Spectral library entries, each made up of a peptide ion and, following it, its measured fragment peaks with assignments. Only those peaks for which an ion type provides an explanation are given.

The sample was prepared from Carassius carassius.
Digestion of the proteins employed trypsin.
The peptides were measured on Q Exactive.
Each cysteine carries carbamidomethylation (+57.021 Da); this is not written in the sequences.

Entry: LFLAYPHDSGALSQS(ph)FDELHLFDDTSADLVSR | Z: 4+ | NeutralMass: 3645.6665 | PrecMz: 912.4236
mz  rel_int  ion
175.119  5  y1
233.165  82  a2
235.119  10  int(PH)
261.160  57  b2
332.196  7  int(FLA)
350.145  6  int(PHD)
361.218  5  y3
374.243  16  b3
474.304  28  y4
589.329  19  y5
660.373  15  y6
747.404  15  y7
848.447  30  y8
963.473  18  y9
1013.774  14  y27 3+
1026.502  6  b9-H2O
1078.494  20  y10
1172.569  24  b11
1181.506  4  y20 2+
1225.566  64  y11
1285.668  12  b12
1338.657  47  y12
1475.706  55  y13
1588.792  6  y14
1717.830  15  y15
1979.929  25  y17
2048.965  42  y18-H3PO4
2146.931  8  y18
2264.034  42  y20-H3PO4
2592.219  20  y24-H3PO4
2707.252  21  y25-H3PO4
2941.341  100  y27-H3PO4
3175.428  34  y29-H3PO4
3385.477  29  b30
Match confidence: 85%
Other possibilities: LFLAYPHDSGALS(ph)QSFDELHLFDDTSADLVSR [10%]

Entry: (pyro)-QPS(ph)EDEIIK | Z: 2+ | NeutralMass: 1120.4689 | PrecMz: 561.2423
mz  rel_int  ion
181.097  31  a2
191.081  11  b2-H2O
209.092  35  b2
242.186  6  y2-H2O
245.078  4  int(ED)
260.196  81  y2
278.112  3  b3-H3PO4
358.161  14  int(DEI)
373.281  17  y3
376.093  6  b3
407.155  43  b4-H3PO4
408.210  6  y7-H3PO4 2+
484.310  6  y4-H2O
502.322  30  y4
512.252  6  precursor-H3PO4 2+
522.183  69  b5-H3PO4
617.349  94  y5
620.160  8  b5
651.223  100  b6-H3PO4
728.383  34  y6-H2O
749.201  9  b6
764.317  20  b7-H3PO4
815.412  51  y7-H3PO4
Match confidence: 99%